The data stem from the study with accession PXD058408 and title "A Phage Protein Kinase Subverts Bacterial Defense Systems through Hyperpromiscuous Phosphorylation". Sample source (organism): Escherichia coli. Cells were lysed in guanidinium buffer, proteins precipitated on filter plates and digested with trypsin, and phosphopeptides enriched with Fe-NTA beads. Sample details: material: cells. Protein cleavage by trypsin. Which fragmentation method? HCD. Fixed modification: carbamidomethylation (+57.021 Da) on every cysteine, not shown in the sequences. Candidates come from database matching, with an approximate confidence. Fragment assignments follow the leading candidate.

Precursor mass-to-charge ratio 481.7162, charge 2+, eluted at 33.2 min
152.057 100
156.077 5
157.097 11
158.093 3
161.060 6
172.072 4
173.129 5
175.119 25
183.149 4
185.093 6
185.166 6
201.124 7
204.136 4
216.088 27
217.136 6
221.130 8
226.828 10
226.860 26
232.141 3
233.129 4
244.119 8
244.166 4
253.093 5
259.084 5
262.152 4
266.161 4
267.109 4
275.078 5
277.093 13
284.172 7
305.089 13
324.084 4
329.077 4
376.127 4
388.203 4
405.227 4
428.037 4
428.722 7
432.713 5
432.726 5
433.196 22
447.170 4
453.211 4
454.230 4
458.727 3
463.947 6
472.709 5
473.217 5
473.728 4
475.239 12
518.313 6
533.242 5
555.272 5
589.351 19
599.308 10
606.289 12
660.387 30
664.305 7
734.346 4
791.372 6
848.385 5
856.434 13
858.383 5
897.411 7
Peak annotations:
m/z 175.119: y1 +R
m/z 232.141: y2 +G
m/z 475.239: y4 +GW
m/z 606.289: y5 +M
m/z 734.346: y6 +Q
m/z 791.372: y7 +G
m/z 848.385: y8 +G
m/z 172.072: b2 +NG
m/z 158.093: y1-NH3
m/z 472.709: p-H2O++
Ranking: {"NGGQMGWGR": "high, 90%"}
Theoretical neutral mass: 961.4188 Da | Mass error: -1.0 ppm | Intensity explained: 13% | Backbone bonds with an ion: 7 of 8 | Source protein: Chaperone SurA (surA, P0ABZ8) | Observed mass: 961.418 Da | Cleavage: one end was not made by the enzyme | Order taken from the database: G6-W7